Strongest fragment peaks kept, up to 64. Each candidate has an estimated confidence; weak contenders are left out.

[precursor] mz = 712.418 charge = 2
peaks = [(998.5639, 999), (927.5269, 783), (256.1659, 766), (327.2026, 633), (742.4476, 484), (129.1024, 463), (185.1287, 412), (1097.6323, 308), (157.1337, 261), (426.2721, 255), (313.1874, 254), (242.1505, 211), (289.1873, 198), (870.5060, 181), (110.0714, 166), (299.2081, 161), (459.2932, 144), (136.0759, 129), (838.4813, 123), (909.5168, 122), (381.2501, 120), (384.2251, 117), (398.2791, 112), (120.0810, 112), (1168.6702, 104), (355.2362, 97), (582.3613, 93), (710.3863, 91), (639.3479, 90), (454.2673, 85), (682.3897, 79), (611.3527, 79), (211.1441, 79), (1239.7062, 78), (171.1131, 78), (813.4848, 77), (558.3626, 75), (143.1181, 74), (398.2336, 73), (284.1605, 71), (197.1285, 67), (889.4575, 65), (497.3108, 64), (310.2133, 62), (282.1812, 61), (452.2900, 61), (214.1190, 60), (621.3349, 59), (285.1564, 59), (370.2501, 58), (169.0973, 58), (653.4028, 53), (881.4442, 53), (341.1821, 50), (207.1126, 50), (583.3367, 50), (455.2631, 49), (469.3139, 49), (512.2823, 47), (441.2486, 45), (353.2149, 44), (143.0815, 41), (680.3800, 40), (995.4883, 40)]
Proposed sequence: ALAAVAGGAPSVGIKAA
Estimated probability: 0.99
PTMs: none | Chemical formula: C63H110N18O19 | Monoisotopic mass: 1422.8195 Da | Share of listed intensity explained: 76% | Bond coverage: 11 of 16 | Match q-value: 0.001 | Protein: Proteasome subunit alpha type-2 (PSMA2, P25787) | Measured neutral mass: 1422.821 Da | Stretches of unproven order: A1-L2, P10-S11, G13-I14, K15-A17
Assignments:
- 998.5639: y12
- 927.5269: y11
- 256.1659: b3
- 327.2026: b4
- 742.4476: y8
- 185.1287: b2
- 1097.6323: y13
- 157.1337: a2
- 426.2721: b5
- 313.1874: int. AAVA
- 242.1505: int. AAV
- 289.1873: y3
- 870.5060: y10
- 299.2081: a4
- 459.2932: y5
- 909.5168: y11-18
- 398.2791: a5
- 1168.6702: y14
- 355.2362: int. LAAV
- 582.3613: int. PSVGIK
- 454.2673: int. PSVGI
- 682.3897: b9
- 611.3527: b8
- 1239.7062: y15
- 171.1131: int. AV
- 813.4848: y9
- 558.3626: y6
- 143.1181: int. AV-28
- 284.1605: int. PSV
- 497.3108: b6
- 285.1564: int. VAGG
- 169.0973: int. AP
- 341.1821: int. PSVG
- 455.2631: y11-18^2
- 469.3139: a6
- 143.0815: y2-18

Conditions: The study covers Escherichia coli and Homo sapiens. Sample details: strain: A549; material: cells. Enzyme field: none; sample not digested. Instrument = Orbitrap Exploris 480; fragmentation = HCD.